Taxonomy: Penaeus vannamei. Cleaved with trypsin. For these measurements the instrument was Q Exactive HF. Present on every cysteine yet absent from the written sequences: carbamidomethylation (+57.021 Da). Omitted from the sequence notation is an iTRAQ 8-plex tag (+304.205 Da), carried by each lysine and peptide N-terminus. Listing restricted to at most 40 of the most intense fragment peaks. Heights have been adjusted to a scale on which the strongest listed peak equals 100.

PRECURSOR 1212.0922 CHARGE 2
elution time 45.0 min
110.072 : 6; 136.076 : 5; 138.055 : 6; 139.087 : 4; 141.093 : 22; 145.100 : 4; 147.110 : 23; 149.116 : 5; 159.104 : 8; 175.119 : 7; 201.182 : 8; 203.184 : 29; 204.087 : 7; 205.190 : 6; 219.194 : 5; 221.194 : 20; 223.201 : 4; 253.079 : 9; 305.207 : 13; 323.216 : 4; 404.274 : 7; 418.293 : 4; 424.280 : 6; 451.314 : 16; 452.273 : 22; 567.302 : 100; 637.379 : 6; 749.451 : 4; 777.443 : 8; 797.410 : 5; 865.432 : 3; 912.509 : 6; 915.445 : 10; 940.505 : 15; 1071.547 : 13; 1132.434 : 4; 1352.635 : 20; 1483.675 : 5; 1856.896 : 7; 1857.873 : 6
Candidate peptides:
- FDPLYMPGSNAECGEK 0.99
Mods: only the fixed ones
Formula: C92[13C]14H163N25[15N]2O33S2
Calculated mass: 2422.1758 Da
Precursor error: -2.5 ppm
Backbone bonds with an ion: 8 of 15
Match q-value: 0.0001
Protein's organism: Penaeus vannamei
Measured neutral mass: 2422.170 Da
Cleavage: one end was not made by the enzyme
Residues the ladder does not order: P3-L4, P7-E12, G14-E15
Peaks accounted for:
110.072 : 6 ?; 136.076 : 5 Y immonium; 138.055 : 6 ?; 139.087 : 4 ?; 141.093 : 22 ?; 145.100 : 4 ?; 147.110 : 23 ?; 149.116 : 5 ?; 159.104 : 8 ?; 175.119 : 7 ?; 201.182 : 8 ?; 203.184 : 29 ?; 204.087 : 7 ?; 205.190 : 6 ?; 219.194 : 5 ?; 221.194 : 20 ?; 223.201 : 4 ?; 253.079 : 9 ?; 305.207 : 13 ?; 323.216 : 4 ?; 404.274 : 7 ?; 418.293 : 4 ?; 424.280 : 6 a1; 451.314 : 16 y1; 452.273 : 22 b1; 567.302 : 100 b2; 637.379 : 6 y3; 749.451 : 4 a4; 777.443 : 8 b4; 797.410 : 5 y4; 865.432 : 3 ?; 912.509 : 6 a5; 915.445 : 10 ?; 940.505 : 15 b5; 1071.547 : 13 b6; 1132.434 : 4 ?; 1352.635 : 20 y10; 1483.675 : 5 y11; 1856.896 : 7 y14; 1857.873 : 6 ?